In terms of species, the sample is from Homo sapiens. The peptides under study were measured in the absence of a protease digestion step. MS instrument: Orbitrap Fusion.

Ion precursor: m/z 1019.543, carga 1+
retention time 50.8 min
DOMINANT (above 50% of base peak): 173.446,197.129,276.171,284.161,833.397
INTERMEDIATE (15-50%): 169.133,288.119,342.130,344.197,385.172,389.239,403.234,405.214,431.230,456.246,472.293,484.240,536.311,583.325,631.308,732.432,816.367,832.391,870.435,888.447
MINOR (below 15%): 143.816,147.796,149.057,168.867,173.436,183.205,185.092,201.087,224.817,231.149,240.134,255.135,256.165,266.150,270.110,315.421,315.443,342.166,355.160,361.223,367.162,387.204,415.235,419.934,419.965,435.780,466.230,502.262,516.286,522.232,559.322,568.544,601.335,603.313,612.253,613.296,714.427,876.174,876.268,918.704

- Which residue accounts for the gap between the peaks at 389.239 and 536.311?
  The step is 147.072; phenylalanine (F) has residue mass 147.068 and matches it.

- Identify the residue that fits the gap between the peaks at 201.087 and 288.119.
  With a residue mass of 87.032, serine (S) matches the gap of 87.032.

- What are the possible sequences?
  AESPVFKEL - 99%

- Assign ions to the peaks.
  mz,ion
201.087,b2
266.150,int(SPV-H2O)
284.161,int(SPV)
288.119,b3
344.197,int(PVF)
367.162,b4-H2O
385.172,b4
387.204,int(FKE-H2O)
389.239,y3
405.214,int(FKE)
431.230,int(SPVF)
456.246,a5
466.230,b5-H2O
472.293,int(PVFK)
484.240,b5
536.311,y4
601.335,int(PVFKE)
603.313,a6
613.296,b6-H2O
631.308,b6
732.432,y6
870.435,b8-H2O
888.447,b8

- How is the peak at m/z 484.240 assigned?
  mz=484.240; ion=b5; description=the first 5 residues (AESPV), charge 1+

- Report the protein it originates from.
  Sodium-dependent phosphate transporter 2 (SLC20A2, Q08357), residues 266 to 274.